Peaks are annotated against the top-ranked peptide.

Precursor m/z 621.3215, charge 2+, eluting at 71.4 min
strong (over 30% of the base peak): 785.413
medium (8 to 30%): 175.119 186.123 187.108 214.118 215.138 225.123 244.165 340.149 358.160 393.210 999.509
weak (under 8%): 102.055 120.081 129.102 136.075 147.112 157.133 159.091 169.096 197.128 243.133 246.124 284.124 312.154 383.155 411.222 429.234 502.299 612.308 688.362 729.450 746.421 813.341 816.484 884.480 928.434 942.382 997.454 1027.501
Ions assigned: 175.119 is y1 +R, 502.299 is y4 +IVD, 688.362 is y6 +GE, 785.413 is y7 +P, 393.210 is y7++, 884.480 is y8 +V, 999.509 is y9 +D, 243.133 is b2 +EL, 358.160 is b3 +D, 225.123 is b2-H2O, 340.149 is b3-H2O, 102.055 is a1, 215.138 is a2, 197.128 is int. VP, 284.124 is int. PGE, 312.154 is int. DVP
Ranked matches: {"ELDVPGEIVDR": "confident, 99%"}
PTMs: none; Calculated mass: 1240.6299 Da; Mass error: -1.2 ppm; Matched intensity: 68%; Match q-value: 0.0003; Precursor neutral mass: 1240.628 Da; Order not fixed by the main ion series: E1-L2, G6-E7, I8-D10

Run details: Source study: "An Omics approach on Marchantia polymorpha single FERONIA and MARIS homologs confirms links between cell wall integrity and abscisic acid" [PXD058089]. The sample under study is from Marchantia polymorpha. Sample details: run type: fraction series; material: thallus with rhizoids; pooled conditions: Tak-1, Tak-2, Mpfer-1, Mpmri-1; extract: strong cation exchange fractionation; fraction: SCX fraction 5. enzyme=trypsin. Instrument used: Q Exactive Plus. Fragmentation used: HCD.